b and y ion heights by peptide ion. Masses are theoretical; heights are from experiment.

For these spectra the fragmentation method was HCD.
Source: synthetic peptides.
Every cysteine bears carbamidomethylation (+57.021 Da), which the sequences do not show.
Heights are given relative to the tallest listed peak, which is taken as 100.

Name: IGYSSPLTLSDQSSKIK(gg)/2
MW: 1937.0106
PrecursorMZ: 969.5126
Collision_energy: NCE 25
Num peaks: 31
171.1128 3 b(2)
261.1557 54 y(1)
334.1761 14 b(3)
374.2398 34 y(2)
421.2082 9 b(4)
502.3347 13 y(3)
508.2402 17 b(5)
589.3668 12 y(4)
605.2930 6 b(6)
676.3988 18 y(5)
715.8961 39 y(12)++
718.3770 15 b(7)
759.4121 26 y(13)++
802.9282 12 y(14)++
804.4574 17 y(6)
819.4247 14 b(8)
839.4384 5 b(16)++
884.4598 20 y(15)++
912.9705 22 y(16)++
919.4843 24 y(7)
932.5088 16 b(9)
1006.5164 85 y(8)
1119.6005 36 y(9)
1134.5677 8 b(11)
1220.6481 52 y(10)
1333.7322 11 y(11)
1430.7849 100 y(12)
1517.8170 13 y(13)
1564.7853 9 b(15)
1604.8490 8 y(14)
1677.8694 17 b(16)

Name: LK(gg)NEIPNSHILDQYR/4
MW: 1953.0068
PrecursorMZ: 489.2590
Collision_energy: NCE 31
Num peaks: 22
175.1190 3 y(1)
300.1610 5 b(4)++
338.1823 4 y(2)
356.2292 5 b(2)
414.8790 10 y(10)+++
466.2408 14 y(3)
470.2722 5 b(3)
472.7511 8 y(7)++
516.2671 8 y(8)++
573.2885 13 y(9)++
574.2964 2 b(9)++
581.2678 12 y(4)
599.3148 45 b(4)
621.8149 100 y(10)++
678.3569 1 y(11)++
694.3519 27 y(5)
712.3988 2 b(5)
807.4359 18 y(6)
809.4516 2 b(6)
944.4948 7 y(7)
1031.5269 8 y(8)
1145.5698 3 y(9)

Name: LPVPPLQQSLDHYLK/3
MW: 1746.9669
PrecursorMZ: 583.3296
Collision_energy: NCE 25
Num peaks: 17
147.1128 1 y(1)
211.1441 17 b(2)
310.2125 11 b(3)
407.2653 1 b(4)
504.3181 1 b(5)
560.3191 2 y(4)
617.4021 3 b(6)
671.3617 7 y(11)++
675.3461 2 y(5)
719.8881 100 y(12)++
744.8959 1 b(13)++
745.4607 2 b(7)
769.4223 17 y(13)++
788.4301 2 y(6)
817.9487 7 y(14)++
875.4622 3 y(7)
1003.5208 2 y(8)

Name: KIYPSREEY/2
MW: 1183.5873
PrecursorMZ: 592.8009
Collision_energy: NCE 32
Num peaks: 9
182.0812 2 y(1)
242.1863 6 b(2)
390.6798 6 y(6)++
405.2496 7 b(3)
472.2114 4 y(7)++
683.2995 5 y(5)
780.3522 83 y(6)
943.4156 100 y(7)
1056.4996 36 y(8)

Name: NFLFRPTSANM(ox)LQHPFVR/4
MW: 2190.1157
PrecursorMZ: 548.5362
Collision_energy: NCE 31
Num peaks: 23
175.1190 14 y(1)
259.6579 7 y(4)++
262.1186 23 b(2)
274.1874 1 y(2)
328.1874 14 y(5)++
375.2027 9 b(3)
392.2166 2 y(6)++
421.2558 4 y(3)
448.7587 5 y(7)++
505.2575 4 y(13)+++
518.3085 100 y(4)
522.2711 7 b(4)
557.2912 11 y(14)+++
579.2979 14 y(9)++
606.3140 92 y(15)+++
644.0087 93 y(16)+++
655.3674 55 y(5)
658.3324 5 y(11)++
693.0315 6 y(17)+++
708.8563 2 y(12)++
757.3826 11 y(13)++
783.4260 29 y(6)
896.5101 11 y(7)

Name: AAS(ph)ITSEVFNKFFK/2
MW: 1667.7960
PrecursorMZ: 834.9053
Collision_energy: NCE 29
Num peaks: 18
143.0815 4 b(2)
147.1128 17 y(1)
294.1812 20 y(2)
310.0799 12 b(3)
441.2496 21 y(3)
569.3446 7 y(4)
573.3031 4 y(9)++
623.8270 17 y(10)++
680.3690 34 y(11)++
683.3875 15 y(5)
763.8682 18 y(12)++
830.4559 44 y(6)
929.5244 35 y(7)
1058.5669 21 y(8)
1145.5990 63 y(9)
1246.6466 100 y(10)
1359.7307 11 y(11)
1375.6294 5 b(12)

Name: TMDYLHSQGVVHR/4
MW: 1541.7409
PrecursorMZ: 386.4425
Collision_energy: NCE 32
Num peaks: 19
156.5926 14 y(2)++
175.1190 75 y(1)
206.1268 16 y(3)++
233.0954 14 b(2)
284.1717 4 y(5)++
307.1667 4 y(8)+++
312.1779 76 y(2)
348.1224 5 b(3)
391.7170 6 y(7)++
411.2463 100 y(3)
460.2465 54 y(8)++
510.3147 14 y(4)
516.7885 17 y(9)++
567.3362 52 y(5)
598.3202 7 y(10)++
655.8336 14 y(11)++
695.3947 27 y(6)
782.4268 94 y(7)
919.4857 21 y(8)

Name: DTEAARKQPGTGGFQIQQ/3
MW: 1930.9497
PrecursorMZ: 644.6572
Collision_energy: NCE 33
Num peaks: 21
147.0764 100 y(1)
217.0819 10 b(2)
275.1350 16 y(2)
346.1245 10 b(3)
388.2191 2 y(3)
417.1616 8 b(4)
488.1987 4 b(5)
606.8020 3 b(12)++
635.3127 25 b(13)++
644.8359 6 y(12)++
708.8469 41 b(14)++
772.3948 11 b(7)
772.8762 86 b(15)++
829.4183 21 b(16)++
893.4476 7 b(17)++
900.4534 35 b(8)
997.5061 4 b(9)
1054.5276 3 b(10)
1155.5753 2 b(11)
1269.6182 2 b(13)
1416.6866 2 b(14)

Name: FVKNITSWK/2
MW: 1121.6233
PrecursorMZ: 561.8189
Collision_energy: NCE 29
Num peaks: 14
147.1128 20 y(1)
247.1441 20 b(2)
333.1921 10 y(2)
420.2242 17 y(3)
438.7505 24 y(7)++
488.2847 24 y(8)++
489.2820 18 b(4)
521.2719 34 y(4)
602.3661 5 b(5)
634.3559 45 y(5)
703.4138 2 b(6)
790.4457 2 b(7)
876.4938 100 y(7)
975.5622 10 y(8)

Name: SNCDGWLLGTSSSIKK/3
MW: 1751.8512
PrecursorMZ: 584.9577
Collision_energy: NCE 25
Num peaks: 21
147.1128 3 y(1)
202.0822 24 b(2)
362.1129 4 b(3)
375.7214 1 y(7)++
404.2322 9 y(8)++
460.7742 12 y(9)++
477.1398 2 b(4)
517.3162 9 y(10)++
562.3559 3 y(5)
610.3559 6 y(11)++
638.8666 29 y(12)++
649.3879 6 y(6)
696.3801 33 y(13)++
720.2406 6 b(6)
750.4356 7 y(7)
776.3954 100 y(14)++
807.4570 33 y(8)
833.3246 6 b(7)
833.4169 3 y(15)++
920.5411 14 y(9)
1033.6252 4 y(10)

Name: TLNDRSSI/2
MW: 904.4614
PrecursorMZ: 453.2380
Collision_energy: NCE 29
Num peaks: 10
132.1019 2 y(1)
215.1390 12 b(2)
219.1339 2 y(2)
402.7141 2 y(7)++
462.2671 4 y(4)
577.2940 8 y(5)
687.3420 1 b(6)
691.3369 100 y(6)
774.3741 4 b(7)
804.4210 7 y(7)